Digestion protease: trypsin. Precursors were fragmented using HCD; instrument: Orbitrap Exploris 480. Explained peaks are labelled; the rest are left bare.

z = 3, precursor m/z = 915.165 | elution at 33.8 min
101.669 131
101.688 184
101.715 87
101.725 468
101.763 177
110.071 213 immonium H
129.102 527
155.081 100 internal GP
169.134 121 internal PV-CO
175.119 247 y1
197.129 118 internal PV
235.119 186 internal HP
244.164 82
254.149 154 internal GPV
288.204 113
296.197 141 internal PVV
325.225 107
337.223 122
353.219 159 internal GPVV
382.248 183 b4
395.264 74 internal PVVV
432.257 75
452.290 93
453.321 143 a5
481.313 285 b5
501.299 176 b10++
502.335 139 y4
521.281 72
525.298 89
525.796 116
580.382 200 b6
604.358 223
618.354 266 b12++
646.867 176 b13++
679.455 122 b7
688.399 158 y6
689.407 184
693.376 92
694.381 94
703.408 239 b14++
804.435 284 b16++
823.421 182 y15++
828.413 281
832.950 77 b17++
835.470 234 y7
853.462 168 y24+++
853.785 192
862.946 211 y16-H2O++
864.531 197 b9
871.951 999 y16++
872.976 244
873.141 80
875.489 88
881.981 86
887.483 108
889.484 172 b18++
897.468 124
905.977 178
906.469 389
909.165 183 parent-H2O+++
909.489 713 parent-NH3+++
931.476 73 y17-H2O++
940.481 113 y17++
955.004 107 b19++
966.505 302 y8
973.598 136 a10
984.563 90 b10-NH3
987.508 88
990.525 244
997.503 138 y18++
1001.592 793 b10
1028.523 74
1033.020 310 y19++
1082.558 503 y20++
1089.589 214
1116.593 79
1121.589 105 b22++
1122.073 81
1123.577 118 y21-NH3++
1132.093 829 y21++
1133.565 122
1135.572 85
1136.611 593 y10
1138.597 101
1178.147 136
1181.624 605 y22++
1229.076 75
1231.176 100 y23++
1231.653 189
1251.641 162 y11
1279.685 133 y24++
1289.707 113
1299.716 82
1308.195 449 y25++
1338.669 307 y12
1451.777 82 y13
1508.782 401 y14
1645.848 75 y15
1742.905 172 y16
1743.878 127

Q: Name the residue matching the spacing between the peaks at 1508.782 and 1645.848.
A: Peak-to-peak difference 137.066; matches histidine (H), residue mass 137.059.

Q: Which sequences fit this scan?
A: KGPVVVVANHPHGLSDGIMFGELLTR
Estimated confidence: confident, 99%